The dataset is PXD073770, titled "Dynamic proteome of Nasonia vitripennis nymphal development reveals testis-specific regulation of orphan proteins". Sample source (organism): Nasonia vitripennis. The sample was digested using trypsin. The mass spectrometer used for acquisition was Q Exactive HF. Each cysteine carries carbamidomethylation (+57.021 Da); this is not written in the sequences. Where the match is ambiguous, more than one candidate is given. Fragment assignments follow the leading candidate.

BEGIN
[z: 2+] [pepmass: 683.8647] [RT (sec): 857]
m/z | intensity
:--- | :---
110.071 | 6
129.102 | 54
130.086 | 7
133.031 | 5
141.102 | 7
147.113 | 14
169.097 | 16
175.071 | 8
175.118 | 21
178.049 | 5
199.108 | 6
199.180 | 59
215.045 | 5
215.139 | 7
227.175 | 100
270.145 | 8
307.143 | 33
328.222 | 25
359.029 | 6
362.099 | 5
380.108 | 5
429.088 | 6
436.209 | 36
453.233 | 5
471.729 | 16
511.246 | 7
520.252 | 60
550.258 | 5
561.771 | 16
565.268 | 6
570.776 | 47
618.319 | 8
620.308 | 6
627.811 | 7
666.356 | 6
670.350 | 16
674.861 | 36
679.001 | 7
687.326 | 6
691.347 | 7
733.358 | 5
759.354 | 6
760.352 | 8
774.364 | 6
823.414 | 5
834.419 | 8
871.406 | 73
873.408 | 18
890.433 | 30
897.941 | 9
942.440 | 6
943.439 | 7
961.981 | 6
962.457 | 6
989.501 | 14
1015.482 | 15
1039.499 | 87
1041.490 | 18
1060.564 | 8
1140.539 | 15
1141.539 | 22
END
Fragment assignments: y1 = 147.11; y2 = 307.14; y4 = 550.26; y5 = 687.33; y6 = 774.36; y7 = 871.41; y7 2+ = 436.21; y8 = 942.44; y8 2+ = 471.73; y9 = 1039.50; y9 2+ = 520.25; y10 = 1140.54; y10 2+ = 570.78; b2 = 227.18; b3 = 328.22; b10 = 1060.56; y1-H2O = 129.10; y1-NH3 = 130.09; y9-H2O 2+ = 511.25; y10-H2O 2+ = 561.77; y11-H2O 2+ = 618.32; a2 = 199.18; precursor-H2O 2+ = 674.86; internal-PA-CO = 141.10; internal-PA = 169.10; internal-TP = 199.11; internal-LT = 215.14; internal-TPA = 270.15; internal-PSHKD = 565.27; imm(H) = 110.07; y8 iso1 = 943.44
Proposed peptide: LLTPAPSHKDCK
Est. probability: 90%
Precursor error: +5.4 ppm | Share of listed intensity explained: 73% | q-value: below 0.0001